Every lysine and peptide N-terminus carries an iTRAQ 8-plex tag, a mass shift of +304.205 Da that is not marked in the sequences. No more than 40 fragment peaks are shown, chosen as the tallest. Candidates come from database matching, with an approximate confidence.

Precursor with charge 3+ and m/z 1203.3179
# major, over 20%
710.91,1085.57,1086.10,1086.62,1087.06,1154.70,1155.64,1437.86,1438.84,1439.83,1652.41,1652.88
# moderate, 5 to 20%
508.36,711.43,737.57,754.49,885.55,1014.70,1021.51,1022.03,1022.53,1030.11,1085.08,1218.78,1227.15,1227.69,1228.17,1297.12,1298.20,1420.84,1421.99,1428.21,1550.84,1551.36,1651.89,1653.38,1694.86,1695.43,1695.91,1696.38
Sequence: KYGGPPPDSVYSGQQPSVGTEIFVGK via the M+1 peak, probability 0.65 / KYGGPPPDSVYSGQ[Deamidated]QPSVGTEIFVGK, probability 0.10 / KYGGPPPDSVYSGQQ[Deamidated]PSVGTEIFVGK, probability 0.10 / something else, probability 0.15
Neutral mass: 3606.932 Da (M+1 peak)
Explained peaks (best match): 508.36 = y2; 710.91 = b8^2+; 737.57 = b1; 754.49 = y4; 885.55 = b11^2+; 1014.70 = b4; 1022.03 = b14^2+; 1085.57 = b15^2+; 1154.70 = y8; 1155.64 = y8 isotope; 1227.15 = b18^2+; 1297.12 = y22^2+ or b20-H2O^2+; 1420.84 = b8; 1421.99 = b8 isotope; 1437.86 = y11; 1438.84 = y11 isotope

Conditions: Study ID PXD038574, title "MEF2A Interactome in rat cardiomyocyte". The origin of the sample is Rattus norvegicus. Experimental condition: strain: Sprague Dawley; material: primary neonatal cardiomyocytes; treatment: anti-Flag immunoprecipitation; medium: DMEM/F12 with 10% fetal bovine serum; mixed conditions: 3 Flag-MEF2A transfected and 3 non-transfected control IPs. The proteins were cleaved with trypsin. Precursors were fragmented using CID; instrument: Orbitrap Fusion. The fragment scans are low resolution (about ±0.5 m/z).